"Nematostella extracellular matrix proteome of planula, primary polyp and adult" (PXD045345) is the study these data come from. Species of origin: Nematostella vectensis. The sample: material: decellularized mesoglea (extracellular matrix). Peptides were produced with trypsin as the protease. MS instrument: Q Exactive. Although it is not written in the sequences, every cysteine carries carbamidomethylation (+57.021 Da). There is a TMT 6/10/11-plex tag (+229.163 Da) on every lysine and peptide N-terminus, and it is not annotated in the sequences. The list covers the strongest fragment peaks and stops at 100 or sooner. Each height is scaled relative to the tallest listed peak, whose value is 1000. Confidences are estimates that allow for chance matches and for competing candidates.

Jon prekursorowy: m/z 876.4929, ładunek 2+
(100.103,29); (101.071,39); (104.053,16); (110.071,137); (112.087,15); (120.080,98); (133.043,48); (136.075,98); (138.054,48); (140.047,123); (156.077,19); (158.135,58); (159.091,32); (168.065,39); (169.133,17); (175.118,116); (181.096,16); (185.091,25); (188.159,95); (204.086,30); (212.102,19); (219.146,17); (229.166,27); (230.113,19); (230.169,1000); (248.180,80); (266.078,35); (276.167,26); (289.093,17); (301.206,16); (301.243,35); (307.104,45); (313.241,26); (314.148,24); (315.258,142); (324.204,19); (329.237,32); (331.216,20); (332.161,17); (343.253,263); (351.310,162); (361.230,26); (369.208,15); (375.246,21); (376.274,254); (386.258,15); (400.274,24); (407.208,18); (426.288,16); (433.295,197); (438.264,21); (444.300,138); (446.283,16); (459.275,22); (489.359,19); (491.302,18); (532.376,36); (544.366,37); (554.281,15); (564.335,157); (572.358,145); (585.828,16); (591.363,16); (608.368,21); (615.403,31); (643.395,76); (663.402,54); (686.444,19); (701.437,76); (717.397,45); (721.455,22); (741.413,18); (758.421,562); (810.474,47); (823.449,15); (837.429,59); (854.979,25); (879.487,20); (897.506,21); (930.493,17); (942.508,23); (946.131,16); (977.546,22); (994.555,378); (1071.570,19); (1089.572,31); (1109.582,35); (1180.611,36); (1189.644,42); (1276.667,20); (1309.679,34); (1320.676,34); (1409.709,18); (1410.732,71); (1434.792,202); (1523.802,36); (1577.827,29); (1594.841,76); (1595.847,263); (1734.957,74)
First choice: LTQADPSFVMGK
How sure: 99%
PTMs: only the fixed ones; Calculated monoisotopic mass: 1750.9693 Da; Mass error: +1.1 ppm; Explained intensity: 57%; Organism: Nematostella vectensis; Observed mass: 1750.971 Da; Order taken from the database: none
Identified fragments: 101.071 -> immonium Q; 104.053 -> immonium M; 120.080 -> immonium F; 185.091 -> int(PS); 212.102 -> int(TQ-H2O); 230.113 -> int(TQ); 230.169 -> tag ion; 314.148 -> int(PSF-H2O); 315.258 -> a1; 332.161 -> int(PSF); 343.253 -> b1; 376.274 -> y1; 426.288 -> b2-H2O; 433.295 -> y2; 444.300 -> b2; 544.366 -> a3; 564.335 -> y3; 572.358 -> b3; 615.403 -> a4; 643.395 -> b4; 663.402 -> y4; 758.421 -> b5; 810.474 -> y5; 879.487 -> y6-H2O; 897.506 -> y6; 942.508 -> b7; 994.555 -> y7; 1071.570 -> b8-H2O; 1089.572 -> b8; 1109.582 -> y8; 1180.611 -> y9